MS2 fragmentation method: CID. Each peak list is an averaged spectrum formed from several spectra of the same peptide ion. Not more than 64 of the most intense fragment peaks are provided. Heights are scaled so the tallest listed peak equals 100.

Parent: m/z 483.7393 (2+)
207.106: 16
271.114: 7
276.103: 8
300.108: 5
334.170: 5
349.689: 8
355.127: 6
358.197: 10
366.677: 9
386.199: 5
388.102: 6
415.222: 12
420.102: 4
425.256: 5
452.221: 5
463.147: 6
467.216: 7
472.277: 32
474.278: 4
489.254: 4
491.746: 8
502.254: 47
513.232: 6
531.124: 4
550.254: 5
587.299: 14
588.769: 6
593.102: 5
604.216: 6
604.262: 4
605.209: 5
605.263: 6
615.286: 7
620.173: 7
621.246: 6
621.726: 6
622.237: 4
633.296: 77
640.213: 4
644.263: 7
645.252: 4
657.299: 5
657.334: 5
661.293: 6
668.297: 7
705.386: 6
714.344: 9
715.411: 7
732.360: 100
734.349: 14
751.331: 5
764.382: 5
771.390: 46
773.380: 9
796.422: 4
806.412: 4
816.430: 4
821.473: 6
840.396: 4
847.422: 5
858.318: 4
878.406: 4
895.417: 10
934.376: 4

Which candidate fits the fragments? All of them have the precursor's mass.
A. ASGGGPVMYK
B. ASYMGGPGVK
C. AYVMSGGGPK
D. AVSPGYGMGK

Selected: C, AYVMSGGGPK. How many b and y ions does each candidate match? 2 for A, 1 for B, 8 for C and 1 for D.

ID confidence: 99%
Annotation:
| m/z | ion |
|---|---|
| 207.106 | a2 |
| 334.170 | b3 |
| 358.197 | y4 |
| 366.677 | y8++ |
| 415.222 | y5 |
| 502.254 | y6 |
| 615.286 | y7-H2O |
| 633.296 | y7 |
| 714.344 | y8-H2O |
| 732.360 | y8 |
| 878.406 | y9-NH3 |
| 895.417 | y9 |